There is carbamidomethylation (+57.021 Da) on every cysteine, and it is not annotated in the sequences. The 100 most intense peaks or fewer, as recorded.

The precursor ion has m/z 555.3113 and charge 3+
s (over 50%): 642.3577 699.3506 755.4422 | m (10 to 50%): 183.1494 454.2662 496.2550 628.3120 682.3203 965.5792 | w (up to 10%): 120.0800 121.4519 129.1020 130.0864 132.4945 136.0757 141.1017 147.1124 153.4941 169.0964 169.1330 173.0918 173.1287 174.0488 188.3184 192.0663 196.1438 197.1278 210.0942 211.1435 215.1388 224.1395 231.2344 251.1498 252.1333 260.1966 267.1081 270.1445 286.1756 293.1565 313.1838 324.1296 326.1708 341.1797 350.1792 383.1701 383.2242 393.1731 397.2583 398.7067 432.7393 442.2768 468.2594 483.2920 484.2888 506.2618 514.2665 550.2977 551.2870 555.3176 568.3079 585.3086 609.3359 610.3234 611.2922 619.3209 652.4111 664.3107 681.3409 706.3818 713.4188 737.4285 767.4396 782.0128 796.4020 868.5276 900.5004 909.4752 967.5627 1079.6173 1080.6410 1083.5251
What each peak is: y1 = 147.1124; y2 = 260.1966; y3 = 397.2583; y4 = 484.2888; y6 = 642.3577; y7 = 755.4422; y8 = 868.5276; y9 = 965.5792; y9^2 = 483.2920; y10 = 1079.6173; b2 = 169.0964; b3 = 270.1445; b4 = 341.1797; b5 = 454.2662; b6 = 585.3086; b7 = 699.3506; b8 = 796.4020; b9 = 909.4752; y1-H2O = 129.1020; y1-NH3 = 130.0864; y7-H2O = 737.4285; b3-H2O = 252.1333; b7-H2O = 681.3409; b7-NH3 = 682.3203; a2 = 141.1017; internal-TA = 173.0918; internal-PL-CO = 183.1494; internal-PL = 211.1435; internal-HL = 251.1498; internal-TAL = 286.1756; internal-SASH = 383.1701; internal-PTALM = 514.2665; internal-PTALMN = 628.3120
Best hit: APTALMNPLLSASHLK 0.98
PTMs: none | Formula: C74H126N20O21S | Calculated monoisotopic mass: 1662.9127 Da | Precursor error: -0.4 ppm | Explained intensity: 74% | Bonds covered: 13 of 15 | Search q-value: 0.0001 | Precursor neutral mass: 1662.912 Da

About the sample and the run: The study covers Spodoptera frugiperda and Trichoplusia ni. Sample details: strain: High Five; material: cells; extract: tryptic peptides, high pH reversed-phase prefractionated; method: MaxQuant Andromeda peak list, HCD FTMS. The peptides result from digestion with trypsin. Fragment peaks have been charge-reduced to 1+ wherever their charge could be determined.